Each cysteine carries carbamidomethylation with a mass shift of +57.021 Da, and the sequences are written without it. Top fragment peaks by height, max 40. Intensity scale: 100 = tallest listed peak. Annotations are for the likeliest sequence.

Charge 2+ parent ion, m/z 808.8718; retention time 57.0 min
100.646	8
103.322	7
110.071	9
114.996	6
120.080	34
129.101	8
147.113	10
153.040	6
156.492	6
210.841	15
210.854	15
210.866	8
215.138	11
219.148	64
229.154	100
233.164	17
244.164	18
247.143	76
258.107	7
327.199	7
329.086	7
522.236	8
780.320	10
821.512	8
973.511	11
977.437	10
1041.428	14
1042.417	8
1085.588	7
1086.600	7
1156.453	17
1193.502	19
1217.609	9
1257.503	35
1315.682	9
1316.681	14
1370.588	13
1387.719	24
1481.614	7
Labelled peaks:
* 147.113 = y1 +K
* 244.164 = y2 +P
* 522.236 = y4 +MM[+15.9949]
* 780.320 = y6 +EE
* 1041.428 = y8 +NF
* 1156.453 = y9 +D
* 1257.503 = y10 +T
* 1370.588 = y11 +I
* 247.143 = b2 +VF
* 129.101 = y1-H2O
* 327.199 = y3-CH4SO
* 977.437 = y8-CH4SO
* 1193.502 = y10-CH4SO
* 219.148 = a2
* 215.138 = int IT
* 120.080 = F immonium
Top hit: VFITDNFEEMM[+15.9949]PK (0.50); else VFITDNFEEM[+15.9949]MPK (0.50)
Too few site-determining ions to place the modification firmly.
Source protein: Endoplasmin-like (LOC116304863, A0A6P8IX34)
Position in protein: 452-464

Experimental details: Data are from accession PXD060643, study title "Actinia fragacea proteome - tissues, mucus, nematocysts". The biological source of the sample is Actinia fragacea. Cleaved with trypsin. The spectra were recorded on Q Exactive HF.